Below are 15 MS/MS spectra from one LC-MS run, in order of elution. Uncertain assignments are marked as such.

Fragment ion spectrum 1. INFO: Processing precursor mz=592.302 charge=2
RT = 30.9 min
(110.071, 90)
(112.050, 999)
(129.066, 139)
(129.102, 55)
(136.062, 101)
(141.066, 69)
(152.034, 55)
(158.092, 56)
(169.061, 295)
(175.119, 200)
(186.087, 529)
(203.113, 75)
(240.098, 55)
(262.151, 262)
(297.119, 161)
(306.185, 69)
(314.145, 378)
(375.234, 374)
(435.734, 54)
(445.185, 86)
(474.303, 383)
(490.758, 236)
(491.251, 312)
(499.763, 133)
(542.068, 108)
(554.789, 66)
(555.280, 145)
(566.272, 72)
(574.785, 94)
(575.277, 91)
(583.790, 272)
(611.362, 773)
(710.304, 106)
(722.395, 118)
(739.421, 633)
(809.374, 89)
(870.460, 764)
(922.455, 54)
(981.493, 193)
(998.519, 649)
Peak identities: {"y1": 175.119, "y2": 262.151, "y3": 375.234, "y4": 474.303, "y5": 611.362, "y5 2+": 306.185, "y6": 739.421, "y7": 870.460, "y7 2+": 435.734, "y8": 998.519, "y8 2+": 499.763, "b2": 186.087, "b3": 314.145, "b4": 445.185, "b6": 710.304, "b7": 809.374, "b8": 922.455, "y6-NH3": 722.395, "y8-NH3": 981.493, "y8-H2O 2+": 490.758, "y8-NH3 2+": 491.251, "y9-H2O 2+": 554.789, "y9-NH3 2+": 555.280, "b2-NH3": 169.061, "b3-NH3": 297.119, "a2": 158.092, "precursor-NH3 2+": 583.790, "imm. H": 110.071}
Assignment: GQQMQHVISR 0.99
Cleavage: one end was not made by the enzyme; Order taken from the database: G1-Q2

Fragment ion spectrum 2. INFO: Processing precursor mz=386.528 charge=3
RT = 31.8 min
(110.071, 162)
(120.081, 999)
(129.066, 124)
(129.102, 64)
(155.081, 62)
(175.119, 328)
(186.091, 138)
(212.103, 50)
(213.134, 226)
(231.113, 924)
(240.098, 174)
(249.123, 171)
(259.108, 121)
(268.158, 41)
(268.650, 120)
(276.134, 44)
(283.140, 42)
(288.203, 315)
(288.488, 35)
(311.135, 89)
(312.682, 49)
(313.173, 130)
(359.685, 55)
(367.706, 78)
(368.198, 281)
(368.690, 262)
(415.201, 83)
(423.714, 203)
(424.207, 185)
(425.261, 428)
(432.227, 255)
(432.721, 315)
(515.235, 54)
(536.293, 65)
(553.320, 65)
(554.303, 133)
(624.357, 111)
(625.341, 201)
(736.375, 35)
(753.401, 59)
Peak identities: {"y1": 175.119, "y2": 288.203, "y3": 425.261, "y3 2+": 213.134, "y4": 554.303, "y5": 625.341, "y5 2+": 313.173, "y6": 753.401, "y4-H2O": 536.293, "y6-NH3": 736.375, "y6-NH3 2+": 368.690, "y7-NH3 2+": 432.721, "b2-H2O": 259.108, "a2": 249.123, "internal-FQ": 276.134, "imm. H": 110.071, "imm. F": 120.081}
Assignment: EFQQAQ[+0.9840]HLR 0.75 / EFQQ[+0.9840]AQHLR 0.25

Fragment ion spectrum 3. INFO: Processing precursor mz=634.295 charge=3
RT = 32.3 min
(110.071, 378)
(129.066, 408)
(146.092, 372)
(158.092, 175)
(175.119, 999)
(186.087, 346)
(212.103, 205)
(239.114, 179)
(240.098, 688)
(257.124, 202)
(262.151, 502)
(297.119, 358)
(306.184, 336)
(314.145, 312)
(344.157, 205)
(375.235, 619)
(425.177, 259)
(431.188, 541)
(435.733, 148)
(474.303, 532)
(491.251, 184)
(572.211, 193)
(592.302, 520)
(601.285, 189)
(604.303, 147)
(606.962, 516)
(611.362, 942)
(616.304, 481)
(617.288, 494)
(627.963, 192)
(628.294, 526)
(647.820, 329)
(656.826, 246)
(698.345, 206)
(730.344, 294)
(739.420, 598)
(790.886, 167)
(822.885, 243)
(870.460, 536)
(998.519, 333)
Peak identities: {"y1": 175.119, "y2": 262.151, "y3": 375.235, "y4": 474.303, "y5": 611.362, "y5 2+": 306.184, "y6": 739.420, "y7": 870.460, "y7 2+": 435.733, "y8": 998.519, "y10 2+": 592.302, "y11 2+": 656.826, "y12 2+": 730.344, "y14 2+": 822.885, "b2": 257.124, "b3": 314.145, "y1-NH3": 158.092, "y8-NH3 2+": 491.251, "y11-H2O 2+": 647.820, "y12-CH4SO 2+": 698.345, "y14-CH4SO 2+": 790.886, "b2-H2O": 239.114, "b2-NH3": 240.098, "b3-NH3": 297.119, "b4-NH3": 425.177, "b5-NH3": 572.211, "precursor-H2O 3+": 628.294, "internal-QG": 186.087, "imm. H": 110.071}
Assignment: QQGQM[+15.9949]Q[+0.9840]GQQMQHVISR 0.95
Order taken from the database: G7-Q8

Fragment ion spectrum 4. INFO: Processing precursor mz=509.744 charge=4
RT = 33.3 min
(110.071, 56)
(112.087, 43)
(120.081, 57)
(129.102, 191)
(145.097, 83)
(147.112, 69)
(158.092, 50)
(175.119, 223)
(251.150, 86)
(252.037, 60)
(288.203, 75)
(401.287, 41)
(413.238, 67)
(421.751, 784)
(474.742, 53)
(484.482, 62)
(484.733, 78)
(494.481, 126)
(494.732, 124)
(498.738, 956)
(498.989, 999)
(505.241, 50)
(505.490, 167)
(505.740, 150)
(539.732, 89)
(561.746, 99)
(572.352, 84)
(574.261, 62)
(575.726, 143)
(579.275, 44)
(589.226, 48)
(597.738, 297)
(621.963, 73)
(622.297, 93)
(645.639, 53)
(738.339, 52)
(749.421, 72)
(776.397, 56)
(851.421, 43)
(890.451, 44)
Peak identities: {"y1": 175.119, "y2": 288.203, "y3": 401.287, "y5": 572.352, "y7 2+": 421.751, "y14 3+": 579.275, "y15 3+": 621.963, "y16 3+": 645.639, "y16 4+": 484.482, "y1-NH3": 158.092, "y7-NH3 2+": 413.238, "a2": 145.097, "precursor-H2O 4+": 505.241, "precursor-NH3 4+": 505.490, "imm. R-NH3": 112.087, "y16 4+ 13C": 484.733, "precursor-NH3 4+ 13C": 505.740, "y15 3+ 13C": 622.297}
Assignment: TAQQLQNQEDNRGNIIR and a calcium ion in place of two protons (+37.947 Da), position not fixed by the fragments 0.90

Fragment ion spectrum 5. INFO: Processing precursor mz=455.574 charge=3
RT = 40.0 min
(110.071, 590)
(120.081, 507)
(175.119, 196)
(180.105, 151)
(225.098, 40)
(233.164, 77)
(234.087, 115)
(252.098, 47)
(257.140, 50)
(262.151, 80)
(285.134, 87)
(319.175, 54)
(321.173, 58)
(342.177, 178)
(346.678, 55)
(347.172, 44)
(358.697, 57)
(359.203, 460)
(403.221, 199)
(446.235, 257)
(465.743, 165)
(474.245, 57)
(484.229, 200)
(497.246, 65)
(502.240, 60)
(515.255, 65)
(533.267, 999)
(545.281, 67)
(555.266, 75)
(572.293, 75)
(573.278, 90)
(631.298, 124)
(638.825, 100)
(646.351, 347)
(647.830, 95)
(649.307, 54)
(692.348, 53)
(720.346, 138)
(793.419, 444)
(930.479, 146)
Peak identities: {"y1": 175.119, "y2": 262.151, "y3": 359.203, "y3 2+": 180.105, "y6": 646.351, "b5": 446.235, "b6": 533.267, "y3-NH3": 342.177, "b6-H2O": 515.255, "imm. F": 120.081}
Assignment: FGGALSPSSLSPSR via the M+2 peak 0.85
Protein: (rape) hypothetical protein (DARMORV10_C07P51960.1, A0A816MYZ8); Protein positions: 214-227; Order taken from the database: F1-L5, P7-S8, S9-S11

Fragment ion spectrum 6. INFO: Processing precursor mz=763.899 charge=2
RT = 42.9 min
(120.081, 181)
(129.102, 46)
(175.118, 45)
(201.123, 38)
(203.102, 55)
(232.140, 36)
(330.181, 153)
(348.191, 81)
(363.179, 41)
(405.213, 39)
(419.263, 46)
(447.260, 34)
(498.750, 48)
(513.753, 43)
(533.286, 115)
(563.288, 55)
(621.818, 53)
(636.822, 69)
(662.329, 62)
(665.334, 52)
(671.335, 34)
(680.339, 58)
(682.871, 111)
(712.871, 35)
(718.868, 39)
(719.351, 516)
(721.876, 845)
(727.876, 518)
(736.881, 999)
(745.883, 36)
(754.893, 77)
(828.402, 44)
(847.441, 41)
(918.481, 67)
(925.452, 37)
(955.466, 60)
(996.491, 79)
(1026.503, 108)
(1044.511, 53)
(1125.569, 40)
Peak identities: none made
Assignment: unassigned

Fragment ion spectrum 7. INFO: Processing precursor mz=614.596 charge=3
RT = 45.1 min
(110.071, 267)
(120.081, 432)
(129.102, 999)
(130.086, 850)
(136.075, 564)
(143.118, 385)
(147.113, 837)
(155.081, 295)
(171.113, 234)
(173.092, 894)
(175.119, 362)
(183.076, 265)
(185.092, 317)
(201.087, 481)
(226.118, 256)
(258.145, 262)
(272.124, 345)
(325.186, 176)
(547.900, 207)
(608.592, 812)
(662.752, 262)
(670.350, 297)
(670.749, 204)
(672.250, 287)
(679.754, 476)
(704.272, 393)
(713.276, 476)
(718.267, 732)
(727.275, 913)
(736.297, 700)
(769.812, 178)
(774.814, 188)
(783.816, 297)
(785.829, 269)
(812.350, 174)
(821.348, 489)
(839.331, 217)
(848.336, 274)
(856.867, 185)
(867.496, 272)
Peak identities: {"y1": 147.113, "y12 2+": 679.754, "y13 2+": 736.297, "y14 2+": 785.829, "y15 2+": 821.348, "y15 3+": 547.900, "y16 2+": 856.867, "b2": 201.087, "b3": 272.124, "y1-H2O": 129.102, "y1-NH3": 130.086, "y2-H2O": 258.145, "y12-H2O 2+": 670.749, "y15-H2O 2+": 812.350, "b2-H2O": 183.076, "a2": 173.092, "precursor-H2O 3+": 608.592, "internal-AV-CO": 143.118, "internal-AV": 171.113}
Assignment: EAAVLGC[+57.0215]PAC[+57.0215]AEGELEK with a calcium ion in place of two protons (+37.947 Da) (unlocalised) 0.40

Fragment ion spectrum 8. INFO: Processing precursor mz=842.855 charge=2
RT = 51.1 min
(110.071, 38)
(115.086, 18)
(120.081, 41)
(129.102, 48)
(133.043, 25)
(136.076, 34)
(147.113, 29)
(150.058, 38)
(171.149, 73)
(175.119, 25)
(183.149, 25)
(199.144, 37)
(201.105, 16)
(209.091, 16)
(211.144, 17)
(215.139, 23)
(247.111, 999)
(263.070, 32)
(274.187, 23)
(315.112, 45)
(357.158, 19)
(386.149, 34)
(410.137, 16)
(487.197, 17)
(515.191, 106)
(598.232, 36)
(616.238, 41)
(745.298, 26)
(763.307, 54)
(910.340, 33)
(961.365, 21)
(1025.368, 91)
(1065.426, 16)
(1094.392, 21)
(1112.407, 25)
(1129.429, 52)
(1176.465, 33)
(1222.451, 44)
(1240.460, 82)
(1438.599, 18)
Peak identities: {"y1": 150.058, "y2": 247.111, "b2": 199.144, "b13": 1438.599, "y3-H2O": 357.158, "a2": 171.149, "internal-M[+15.9949]D": 263.070, "internal-PGC[+57.0215]": 315.112, "internal-PGC[+57.0215]A": 386.149, "internal-FM[+15.9949]D": 410.137, "internal-PGC[+57.0215]AE": 515.191, "internal-PGC[+57.0215]AET": 616.238, "imm. F": 120.081, "imm. C(cam)": 133.043}
Assignment: VVPGC[+57.0215]AETFM[+15.9949]DSQPM 0.30 / VVP[+15.9949]GC[+57.0215]AETFMDSQPM 0.25

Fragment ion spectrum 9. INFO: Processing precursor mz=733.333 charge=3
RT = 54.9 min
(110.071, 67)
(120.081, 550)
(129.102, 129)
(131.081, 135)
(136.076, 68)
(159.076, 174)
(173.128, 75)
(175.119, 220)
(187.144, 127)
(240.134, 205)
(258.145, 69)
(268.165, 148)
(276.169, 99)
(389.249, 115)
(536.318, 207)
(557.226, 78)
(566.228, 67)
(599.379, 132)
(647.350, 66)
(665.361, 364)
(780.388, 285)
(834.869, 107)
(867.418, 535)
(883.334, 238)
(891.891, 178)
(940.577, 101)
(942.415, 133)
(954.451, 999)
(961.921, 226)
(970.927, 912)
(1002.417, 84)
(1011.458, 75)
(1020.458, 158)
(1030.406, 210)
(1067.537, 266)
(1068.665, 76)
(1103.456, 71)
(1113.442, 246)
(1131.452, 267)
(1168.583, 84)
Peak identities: {"y1": 175.119, "y2": 276.169, "y3": 389.249, "y4": 536.318, "y5": 665.361, "y6": 780.388, "y7": 867.418, "y8": 954.451, "y9": 1067.537, "y10": 1168.583, "y14 2+": 834.869, "y15 2+": 891.891, "y16 2+": 942.415, "y17 2+": 970.927, "y18 2+": 1020.458, "b2": 159.076, "b3": 258.145, "b9": 883.334, "b10": 1030.406, "b11": 1131.452, "y5-H2O": 647.350, "y17-H2O 2+": 961.921, "y18-H2O 2+": 1011.458, "b3-H2O": 240.134, "b11-H2O": 1113.442, "a2": 131.081, "a10": 1002.417, "a11": 1103.456, "imm. F": 120.081}
Assignment: GTVGTNSDEFTLSSDEFITR with a sodium ion in place of a proton (+21.982 Da); the site is not settled 0.90

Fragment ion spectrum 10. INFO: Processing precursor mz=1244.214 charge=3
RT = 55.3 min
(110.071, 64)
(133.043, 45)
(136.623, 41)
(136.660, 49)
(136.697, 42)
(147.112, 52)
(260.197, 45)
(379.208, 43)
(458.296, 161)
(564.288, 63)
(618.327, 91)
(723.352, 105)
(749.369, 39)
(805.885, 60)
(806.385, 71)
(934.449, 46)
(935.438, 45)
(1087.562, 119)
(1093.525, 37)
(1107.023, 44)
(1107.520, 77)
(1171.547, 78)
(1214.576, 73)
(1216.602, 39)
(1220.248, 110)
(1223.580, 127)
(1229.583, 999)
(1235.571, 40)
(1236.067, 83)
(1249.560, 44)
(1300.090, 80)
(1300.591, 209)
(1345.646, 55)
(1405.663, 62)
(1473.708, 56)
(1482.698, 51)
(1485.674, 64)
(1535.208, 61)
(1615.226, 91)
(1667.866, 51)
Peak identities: {"y3": 379.208, "y5": 564.288, "y7": 749.369, "y9": 934.449, "imm. C(cam)": 133.043}
Assignment: VTPGC[+57.0215]AETFMDSPVFGQGQSQEQGQEGQGQGQGFR via the M+1 peak 0.25 / VTPGC[+57.0215]AETFMDSPVFGQGQSQEQGQ[+0.9840]EGQGQGQGFR 0.15 / VTPGC[+57.0215]AETFMDSPVFGQGQSQEQGQEGQ[+0.9840]GQGQGFR 0.10

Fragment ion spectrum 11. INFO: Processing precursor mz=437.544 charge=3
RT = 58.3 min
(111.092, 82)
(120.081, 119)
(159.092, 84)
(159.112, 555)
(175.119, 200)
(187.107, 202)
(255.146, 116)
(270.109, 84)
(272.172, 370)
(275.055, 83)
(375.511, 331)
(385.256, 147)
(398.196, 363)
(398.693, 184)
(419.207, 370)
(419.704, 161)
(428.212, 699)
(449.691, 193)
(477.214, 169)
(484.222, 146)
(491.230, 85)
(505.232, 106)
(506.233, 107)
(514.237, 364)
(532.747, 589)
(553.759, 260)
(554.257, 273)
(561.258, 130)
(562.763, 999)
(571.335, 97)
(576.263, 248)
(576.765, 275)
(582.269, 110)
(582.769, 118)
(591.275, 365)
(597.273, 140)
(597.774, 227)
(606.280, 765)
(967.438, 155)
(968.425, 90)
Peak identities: {"y1": 175.119, "y2": 272.172, "y3": 385.256, "y4": 571.335, "y8 2+": 514.237, "y9 2+": 562.763, "y9 3+": 375.511, "y10 2+": 606.280, "b2": 187.107, "y2-NH3": 255.146, "y7-NH3 2+": 477.214, "y8-H2O 2+": 505.232, "y9-H2O 2+": 553.759, "y10-H2O 2+": 597.273, "a2": 159.112, "imm. F": 120.081, "imm. W": 159.092, "y9-H2O 2+ 13C": 554.257}
Assignment: VSPGDVFWIPR and a calcium ion in place of two protons (+37.947 Da), position not fixed by the fragments 0.90

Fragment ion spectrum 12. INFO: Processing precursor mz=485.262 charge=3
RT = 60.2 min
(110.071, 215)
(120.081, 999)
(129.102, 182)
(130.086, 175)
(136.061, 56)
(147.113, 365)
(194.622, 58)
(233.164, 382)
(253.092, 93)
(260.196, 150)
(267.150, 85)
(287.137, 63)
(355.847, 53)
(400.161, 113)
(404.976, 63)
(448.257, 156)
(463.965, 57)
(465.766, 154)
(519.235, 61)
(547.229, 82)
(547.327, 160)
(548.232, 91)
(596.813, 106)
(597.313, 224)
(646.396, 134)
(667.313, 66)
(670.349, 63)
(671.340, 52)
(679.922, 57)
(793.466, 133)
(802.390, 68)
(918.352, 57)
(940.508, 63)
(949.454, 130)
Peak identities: {"y1": 147.113, "y2": 260.196, "y4": 448.257, "y5": 547.327, "y6": 646.396, "y7": 793.466, "y8 2+": 465.766, "y10 2+": 596.813, "y11 2+": 670.349, "y1-H2O": 129.102, "y1-NH3": 130.086, "a2": 233.164, "internal-DH": 253.092, "internal-FDH": 400.161, "internal-FFDH": 547.229, "imm. H": 110.071, "imm. F": 120.081, "internal-FFDH 13C": 548.232, "y10 2+ 13C": 597.313}
Assignment: LFFDHFVVGMIK via the M+1 peak 0.99
Order taken from the database: F3-D4, G9-M10

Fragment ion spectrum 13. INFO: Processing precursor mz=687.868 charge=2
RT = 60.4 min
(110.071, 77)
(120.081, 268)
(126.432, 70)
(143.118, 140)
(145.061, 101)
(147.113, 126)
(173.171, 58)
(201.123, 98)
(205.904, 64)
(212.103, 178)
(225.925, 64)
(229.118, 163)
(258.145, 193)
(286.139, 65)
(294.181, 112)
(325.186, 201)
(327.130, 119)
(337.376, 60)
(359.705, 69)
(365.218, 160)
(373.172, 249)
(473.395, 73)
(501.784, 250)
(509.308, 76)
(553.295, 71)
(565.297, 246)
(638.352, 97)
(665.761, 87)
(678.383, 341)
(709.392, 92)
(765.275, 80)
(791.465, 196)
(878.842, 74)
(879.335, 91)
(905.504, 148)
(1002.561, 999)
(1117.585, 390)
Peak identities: {"y1": 147.113, "y2": 294.181, "y3": 365.218, "y5": 565.297, "y6": 678.383, "y7": 791.465, "y8": 905.504, "y9": 1002.561, "y9 2+": 501.784, "y10": 1117.585, "b2": 145.061, "b3": 258.145, "b4": 373.172, "internal-ID-CO": 201.123, "internal-PN": 212.103, "internal-ID": 229.118, "internal-GID": 286.139, "internal-PNI": 325.186, "internal-DPN": 327.130, "internal-PNIIA": 509.308, "internal-PNIIAE": 638.352, "imm. F": 120.081}
Assignment: SGIDPNIIAEAFK 0.99
Protein: 11S globulin (BnaC08g43570D, A0A078FAN5); Protein positions: 212-224; Cleavage: one end was not made by the enzyme; Order taken from the database: S1-G2, A9-E10

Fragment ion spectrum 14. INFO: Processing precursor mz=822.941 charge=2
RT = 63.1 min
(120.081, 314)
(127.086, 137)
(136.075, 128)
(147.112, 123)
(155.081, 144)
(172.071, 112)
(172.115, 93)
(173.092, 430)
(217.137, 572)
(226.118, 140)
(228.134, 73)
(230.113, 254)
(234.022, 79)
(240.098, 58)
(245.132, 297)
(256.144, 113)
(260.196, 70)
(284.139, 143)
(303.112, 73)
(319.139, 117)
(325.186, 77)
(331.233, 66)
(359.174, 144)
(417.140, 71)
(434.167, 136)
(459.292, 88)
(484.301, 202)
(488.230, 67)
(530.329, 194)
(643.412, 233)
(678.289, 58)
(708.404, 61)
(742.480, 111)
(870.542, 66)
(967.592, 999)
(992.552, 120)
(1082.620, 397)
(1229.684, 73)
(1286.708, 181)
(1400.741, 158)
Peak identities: {"y1": 147.112, "y2": 260.196, "y3": 331.233, "y4": 459.292, "y5": 530.329, "y6": 643.412, "y7": 742.480, "y8": 870.542, "y9": 967.592, "y9 2+": 484.301, "y10": 1082.620, "y11": 1229.684, "y12": 1286.708, "y13": 1400.741, "b2": 245.132, "b3": 359.174, "b6": 678.289, "a2": 217.137, "internal-NG": 172.071, "internal-PQ": 226.118, "internal-LN": 228.134, "internal-NGF": 319.139, "internal-PQV": 325.186, "internal-NGFD": 434.167, "imm. F": 120.081}
Assignment: MLNGFDPQVLAQALK 0.99
Cleavage: one end was not made by the enzyme; Order taken from the database: M1-L2

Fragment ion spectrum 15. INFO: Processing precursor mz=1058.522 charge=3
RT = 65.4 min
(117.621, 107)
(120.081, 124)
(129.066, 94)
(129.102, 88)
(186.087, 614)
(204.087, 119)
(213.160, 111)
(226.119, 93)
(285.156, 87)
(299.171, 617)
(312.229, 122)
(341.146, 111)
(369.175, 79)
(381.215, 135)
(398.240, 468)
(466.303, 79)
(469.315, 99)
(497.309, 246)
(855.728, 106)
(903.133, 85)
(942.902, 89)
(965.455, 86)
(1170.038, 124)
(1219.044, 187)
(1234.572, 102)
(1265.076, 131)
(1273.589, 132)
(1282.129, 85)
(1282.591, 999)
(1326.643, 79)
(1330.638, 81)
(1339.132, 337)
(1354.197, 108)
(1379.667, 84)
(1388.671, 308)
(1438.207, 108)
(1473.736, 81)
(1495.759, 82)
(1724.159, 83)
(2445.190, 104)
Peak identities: {"y3": 381.215, "y19 2+": 1170.038, "y21 2+": 1282.591, "y22 2+": 1339.132, "y23 2+": 1388.671, "y24 2+": 1438.207, "b2": 186.087, "b3": 299.171, "b4": 398.240, "b5": 497.309, "y1-H2O": 129.102, "y21-H2O 2+": 1273.589, "y22-NH3 2+": 1330.638, "y23-H2O 2+": 1379.667, "a5": 469.315, "internal-LV": 213.160, "internal-PQ": 226.119, "internal-LVV": 312.229, "imm. F": 120.081}
Assignment: GQLVVIPQGFAYVVQSHQNNFEWISFK + a calcium ion in place of two protons (+37.947 Da) (site open) 0.40

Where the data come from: Recorded for this sample: organism: Brassica napus; material: rapeseed protein isolate; extract: alkaline extraction, acid precipitation, soluble at pH 7.2, ultrafiltration 3 kDa. The digestion used trypsin. Note that the data were acquired on Orbitrap Exploris 480 with HCD fragmentation.